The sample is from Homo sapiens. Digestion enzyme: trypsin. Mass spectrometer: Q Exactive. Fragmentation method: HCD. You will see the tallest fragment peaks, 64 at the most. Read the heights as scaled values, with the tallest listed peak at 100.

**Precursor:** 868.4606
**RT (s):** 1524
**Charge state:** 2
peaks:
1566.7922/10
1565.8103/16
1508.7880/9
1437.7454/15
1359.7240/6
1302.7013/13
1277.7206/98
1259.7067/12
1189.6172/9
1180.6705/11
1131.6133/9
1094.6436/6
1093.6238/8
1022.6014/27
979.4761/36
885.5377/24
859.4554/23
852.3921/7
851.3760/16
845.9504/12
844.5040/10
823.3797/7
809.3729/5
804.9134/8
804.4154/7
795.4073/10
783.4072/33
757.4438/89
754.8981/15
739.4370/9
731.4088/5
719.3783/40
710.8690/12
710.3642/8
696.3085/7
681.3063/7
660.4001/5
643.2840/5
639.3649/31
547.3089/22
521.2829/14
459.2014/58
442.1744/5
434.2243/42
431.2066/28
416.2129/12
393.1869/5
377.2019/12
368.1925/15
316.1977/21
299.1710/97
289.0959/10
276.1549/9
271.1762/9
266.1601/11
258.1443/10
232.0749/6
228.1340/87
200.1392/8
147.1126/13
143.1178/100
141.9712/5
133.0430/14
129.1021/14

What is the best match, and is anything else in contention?
[+57.0215]-IGAC[+57.0215]PSAHKPLLGTEK (prob. 0.90)

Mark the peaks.
147.11 is y1 | 276.15 is y2 | 377.20 is y3 | 434.22 is y4 | 547.31 is y5 | 757.44 is y7 | 885.54 is y8 | 1022.60 is y9 | 1180.67 is y11 | 1277.72 is y12 | 639.36 is y12^2 | 1437.75 is y13 | 719.38 is y13^2 | 1508.79 is y14 | 754.90 is y14^2 | 1565.81 is y15 | 783.41 is y15^2 | 228.13 is b2 | 299.17 is b3 | 459.20 is b4 | 643.28 is b6 | 851.38 is b8 | 979.48 is b9 | 1189.62 is b11 | 1302.70 is b12 | 1359.72 is b13 | 795.41 is b15^2 | 129.10 is y1-H2O | 258.14 is y2-H2O | 416.21 is y4-H2O | 739.44 is y7-H2O | 1259.71 is y12-H2O | 710.87 is y13-NH3^2 | 696.31 is b7-H2O | 143.12 is a1 | 200.14 is a2 | 271.18 is a3 | 431.21 is a4 | 859.46 is prec-H2O^2 | 232.07 is internal-AC[+57.0215] | 266.16 is internal-HK | 289.10 is internal-GAC[+57.0215] | 393.19 is internal-PSAH | 521.28 is internal-PSAHK | 133.04 is C(cam) immonium

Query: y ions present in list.
y1, y2, y3, y4, y5, y7, y8, y9, y11, y12, y13, y14 and y15.

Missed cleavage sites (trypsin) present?
The peptide contains none.